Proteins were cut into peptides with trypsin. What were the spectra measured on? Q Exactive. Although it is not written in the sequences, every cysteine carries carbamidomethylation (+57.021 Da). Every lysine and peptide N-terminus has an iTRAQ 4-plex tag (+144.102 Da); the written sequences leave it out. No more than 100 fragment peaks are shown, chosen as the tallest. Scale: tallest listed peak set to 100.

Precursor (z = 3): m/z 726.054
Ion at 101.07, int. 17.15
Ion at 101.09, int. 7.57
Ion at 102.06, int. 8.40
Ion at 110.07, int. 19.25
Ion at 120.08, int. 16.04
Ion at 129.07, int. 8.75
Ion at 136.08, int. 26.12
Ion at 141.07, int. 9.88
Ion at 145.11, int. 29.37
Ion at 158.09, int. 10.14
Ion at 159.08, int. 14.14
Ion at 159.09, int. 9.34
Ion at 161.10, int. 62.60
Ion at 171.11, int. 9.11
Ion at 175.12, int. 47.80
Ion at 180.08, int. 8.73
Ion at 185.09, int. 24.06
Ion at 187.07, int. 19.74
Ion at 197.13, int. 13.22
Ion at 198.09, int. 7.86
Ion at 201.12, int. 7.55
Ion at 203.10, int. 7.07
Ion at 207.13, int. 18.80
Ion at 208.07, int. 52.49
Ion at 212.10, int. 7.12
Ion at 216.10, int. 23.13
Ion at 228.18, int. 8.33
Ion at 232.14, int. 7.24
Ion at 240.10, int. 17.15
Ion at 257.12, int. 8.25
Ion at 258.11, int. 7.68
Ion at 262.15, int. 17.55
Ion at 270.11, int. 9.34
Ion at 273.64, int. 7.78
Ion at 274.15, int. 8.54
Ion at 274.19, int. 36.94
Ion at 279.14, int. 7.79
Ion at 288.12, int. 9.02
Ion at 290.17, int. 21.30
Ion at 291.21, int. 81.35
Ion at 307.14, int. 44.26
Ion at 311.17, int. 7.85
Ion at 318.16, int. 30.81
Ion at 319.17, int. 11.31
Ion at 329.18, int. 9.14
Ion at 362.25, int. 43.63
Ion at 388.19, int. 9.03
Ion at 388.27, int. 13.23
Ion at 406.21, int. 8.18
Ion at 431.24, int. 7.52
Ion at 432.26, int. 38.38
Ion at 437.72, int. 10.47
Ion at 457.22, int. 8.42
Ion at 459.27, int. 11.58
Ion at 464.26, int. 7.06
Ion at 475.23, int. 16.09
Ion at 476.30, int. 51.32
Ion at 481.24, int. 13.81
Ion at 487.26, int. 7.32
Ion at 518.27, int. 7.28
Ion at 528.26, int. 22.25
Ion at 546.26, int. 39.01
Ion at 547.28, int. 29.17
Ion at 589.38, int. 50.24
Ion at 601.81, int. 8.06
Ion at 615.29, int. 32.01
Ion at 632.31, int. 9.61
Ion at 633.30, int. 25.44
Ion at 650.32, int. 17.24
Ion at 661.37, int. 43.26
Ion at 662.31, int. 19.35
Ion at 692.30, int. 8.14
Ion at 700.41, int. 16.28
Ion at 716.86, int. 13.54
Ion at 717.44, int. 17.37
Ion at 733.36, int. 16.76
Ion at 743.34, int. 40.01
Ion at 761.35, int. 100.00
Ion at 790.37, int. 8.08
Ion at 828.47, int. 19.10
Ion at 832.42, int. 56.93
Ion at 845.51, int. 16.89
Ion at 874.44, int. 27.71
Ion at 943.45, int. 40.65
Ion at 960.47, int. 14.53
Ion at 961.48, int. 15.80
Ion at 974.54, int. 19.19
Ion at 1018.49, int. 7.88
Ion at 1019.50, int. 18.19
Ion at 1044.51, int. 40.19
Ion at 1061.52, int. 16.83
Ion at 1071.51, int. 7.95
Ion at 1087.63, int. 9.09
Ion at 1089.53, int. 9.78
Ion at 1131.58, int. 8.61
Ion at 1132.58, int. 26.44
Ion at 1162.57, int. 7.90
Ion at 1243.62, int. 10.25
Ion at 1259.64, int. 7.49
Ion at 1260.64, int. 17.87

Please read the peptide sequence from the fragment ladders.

The precursor at m/z 726.054 with charge 3+ has a neutral mass of 2175.140 Da.

Starting from water plus a proton (19.018), the y series reads from the C-terminus:
y1 291.21: +272.19 = K(+144.10)
y2 362.25: +71.04 = A
y3 476.30: +114.05 = N
y4 589.38: +113.08 = L/I
y5 717.44: +128.06 = Q
y7 974.54: +257.10 = a gap that fits A + W, or C(+57.02) + P, or E + Q (order open)
y8 1087.63: +113.09 = L/I
From the last y ion to the intact peptide (MH+): 1088.52 = unidentified residues

Reading from the N-terminal end, the b series starts at a proton (1.007):
b1 274.15: +273.14 = E with the terminal +144.10
b2 388.19: +114.04 = N
b3 475.23: +87.04 = S
b4 546.26: +71.03 = A
b5 633.30: +87.04 = S
b6 761.35: +128.05 = Q
b7 874.44: +113.09 = L/I
b8 961.48: +87.04 = S
b9 1089.53: +128.05 = Q

Reading, N- to C-terminus: ENSASQLSQL<gap 257.10>QLNAK (unresolved stretches are given as masses). I and L are not distinguished.

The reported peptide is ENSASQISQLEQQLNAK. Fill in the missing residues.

The gap of 257.10 is EQ, calculated 257.101.
Total: 2175.138 Da calculated, 2175.140 Da from the precursor.

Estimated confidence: 0.99
Identified fragments:
| m/z | ion |
|---|---|
| 761.35 | b(6)+ |
| 291.21 | y(1)+ |
| 476.30 | y(3)+ |
| 589.38 | y(4)+ |
| 362.25 | y(2)+ |
| 943.45 | b(8)-H2O+ |
| 743.34 | b(6)-H2O+ |
| 546.26 | b(4)+ |
| 274.19 | y(1)-NH3+ |
| 615.29 | b(5)-H2O+ |
| 145.11 | cleaved tag |
| 874.44 | b(7)+ |
| 633.30 | b(5)+ |
| 528.26 | b(4)-H2O+ |
| 974.54 | y(7)+ |
| 828.47 | y(6)-NH3+ |
| 717.44 | y(5)+ |
| 101.07 | Q immonium |
| 733.36 | a(6)+ |
| 700.41 | y(5)-NH3+ |
| 475.23 | b(3)+ |
| 961.48 | b(8)+ |
| 459.27 | y(3)-NH3+ |
| 1089.53 | b(9)+ |
| 329.18 | internal SQI |
| 1087.63 | y(8)+ |
| 388.19 | b(2)+ |
| 274.15 | b(1)+ |
| 457.22 | b(3)-H2O+ |
| 102.06 | E immonium |
| 1071.51 | b(9)-H2O+ |
| 311.17 | internal SQI-H2O |
| 518.27 | a(4)+ |